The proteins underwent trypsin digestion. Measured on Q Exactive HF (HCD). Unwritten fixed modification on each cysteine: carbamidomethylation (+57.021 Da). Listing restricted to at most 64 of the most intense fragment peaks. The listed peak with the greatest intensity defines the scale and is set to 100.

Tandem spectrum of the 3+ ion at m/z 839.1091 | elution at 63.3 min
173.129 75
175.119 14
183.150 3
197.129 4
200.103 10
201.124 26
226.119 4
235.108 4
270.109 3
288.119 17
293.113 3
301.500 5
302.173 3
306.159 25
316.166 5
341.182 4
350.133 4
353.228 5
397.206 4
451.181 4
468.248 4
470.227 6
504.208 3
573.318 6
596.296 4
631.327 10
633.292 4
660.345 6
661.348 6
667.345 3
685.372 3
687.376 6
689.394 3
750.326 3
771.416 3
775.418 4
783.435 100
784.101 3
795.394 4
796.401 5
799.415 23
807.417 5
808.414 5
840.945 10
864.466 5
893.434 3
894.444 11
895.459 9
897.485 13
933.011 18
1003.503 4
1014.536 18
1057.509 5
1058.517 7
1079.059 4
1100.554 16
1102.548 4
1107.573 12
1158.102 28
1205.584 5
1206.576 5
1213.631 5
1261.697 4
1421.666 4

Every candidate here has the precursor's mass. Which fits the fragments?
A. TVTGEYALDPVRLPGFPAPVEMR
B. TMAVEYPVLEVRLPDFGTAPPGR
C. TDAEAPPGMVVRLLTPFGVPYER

(A)

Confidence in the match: 99%
Fragment annotation: 173.13 a2; 175.12 y1; 197.13 int. PV; 201.12 b2; 235.11 int. YA; 270.11 int. TGE-H2O; 288.12 int. TGE; 293.11 int. EY; 302.17 b3; 306.16 y2; 316.17 y5^2; 341.18 b4-H2O; 350.13 int. GEY; 353.23 int. PVR; 397.21 int. ALDP; 451.18 int. TGEY; 470.23 b5-H2O; 631.33 y5; 633.29 b6-H2O; 685.37 y12^2; 783.44 y14^2; 799.42 y7; 840.95 y15^2; 897.49 y16^2; 933.01 y17^2; 1003.50 y9; 1014.54 y18^2; 1079.06 y19^2; 1100.55 y10; 1107.57 y20^2; 1158.10 y21^2; 1213.63 y11